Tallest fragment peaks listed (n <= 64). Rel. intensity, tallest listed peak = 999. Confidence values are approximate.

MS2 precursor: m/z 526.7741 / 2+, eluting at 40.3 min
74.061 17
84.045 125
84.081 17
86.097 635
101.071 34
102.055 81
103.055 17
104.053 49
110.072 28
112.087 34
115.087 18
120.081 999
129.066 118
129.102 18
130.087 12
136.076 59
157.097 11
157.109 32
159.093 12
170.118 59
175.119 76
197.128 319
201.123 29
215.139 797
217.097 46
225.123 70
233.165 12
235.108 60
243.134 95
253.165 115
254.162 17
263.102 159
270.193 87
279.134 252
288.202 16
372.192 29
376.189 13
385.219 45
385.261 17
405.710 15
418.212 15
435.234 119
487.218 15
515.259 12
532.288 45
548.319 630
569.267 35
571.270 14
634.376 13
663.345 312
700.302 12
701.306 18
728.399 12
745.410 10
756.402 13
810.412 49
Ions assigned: {"y2+ +PY": 279.134, "y3+ +R": 435.234, "y4+ +L": 548.319, "y5+ +D": 663.345, "y6+ +F": 810.412, "y6++": 405.710, "b2+ +EI": 243.134, "y3-NH3+": 418.212, "b2-H2O+": 225.123, "b3-H2O+": 372.192, "b4-H2O+": 487.218, "b6-H2O+": 756.402, "a1+": 102.055, "a2+": 215.139, "internal FD-CO": 235.108, "internal RP": 254.162, "internal FD": 263.102, "internal LR": 270.193, "internal IFD": 376.189, "internal DLR": 385.219, "internal FDLR": 532.288, "Imm-E-H2O": 84.045, "Imm-L/I": 86.097, "Imm-R-NH3": 112.087, "Imm-F": 120.081, "Imm-Y": 136.076}
Interpretation: EIFDLRPY
Chance of being right: 99%
Chemical formula: C50H73N11O14 | Mass error: -0.2 ppm | Explained intensity: 80% | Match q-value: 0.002 | Measured neutral mass: 1051.534 Da | Cleavage: one end was not made by the enzyme

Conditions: The digest was prepared with trypsin. The instrument used was Q Exactive.